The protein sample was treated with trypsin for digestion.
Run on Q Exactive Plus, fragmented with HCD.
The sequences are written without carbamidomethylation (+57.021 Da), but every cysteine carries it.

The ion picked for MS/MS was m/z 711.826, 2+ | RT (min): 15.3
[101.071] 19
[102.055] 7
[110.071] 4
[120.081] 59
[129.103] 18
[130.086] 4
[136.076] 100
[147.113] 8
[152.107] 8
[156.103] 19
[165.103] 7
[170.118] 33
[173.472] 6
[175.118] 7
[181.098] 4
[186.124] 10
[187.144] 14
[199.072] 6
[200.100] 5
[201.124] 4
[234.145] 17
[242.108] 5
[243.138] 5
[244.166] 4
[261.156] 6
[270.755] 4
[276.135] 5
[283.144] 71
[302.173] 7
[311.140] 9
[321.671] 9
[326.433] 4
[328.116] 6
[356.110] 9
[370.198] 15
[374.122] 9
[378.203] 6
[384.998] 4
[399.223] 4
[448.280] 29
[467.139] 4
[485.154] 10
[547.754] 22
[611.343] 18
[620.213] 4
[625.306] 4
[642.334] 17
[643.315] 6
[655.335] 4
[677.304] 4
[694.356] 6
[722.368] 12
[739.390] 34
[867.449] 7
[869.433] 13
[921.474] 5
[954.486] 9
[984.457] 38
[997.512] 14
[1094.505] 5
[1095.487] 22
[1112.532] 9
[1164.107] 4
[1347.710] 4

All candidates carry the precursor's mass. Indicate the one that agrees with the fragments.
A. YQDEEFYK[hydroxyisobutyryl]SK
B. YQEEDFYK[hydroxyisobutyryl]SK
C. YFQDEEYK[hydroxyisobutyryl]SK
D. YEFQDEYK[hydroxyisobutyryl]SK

Final answer: C, YFQDEEYK[hydroxyisobutyryl]SK.

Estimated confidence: 0.90
Peak assignments: 147.113: y1+ | 234.145: y2+ | 448.280: y3+ | 611.343: y4+ | 869.433: y6+ | 984.457: y7+ | 1112.532: y8+ | 311.140: b2+ | 129.103: y1-H2O+ | 130.086: y1-NH3+ | 722.368: y5-H2O+ | 1094.505: y8-H2O+ | 1095.487: y8-NH3+ | 547.754: y8-H2O++ | 283.144: a2+ | 276.135: int FQ | 302.173: int K[hydroxyisobutyryl]S | 356.110: int DEE-H2O | 374.122: int DEE | 378.203: int YK[hydroxyisobutyryl] | 101.071: imm(Q) | 102.055: imm(E) | 120.081: imm(F) | 136.076: imm(Y)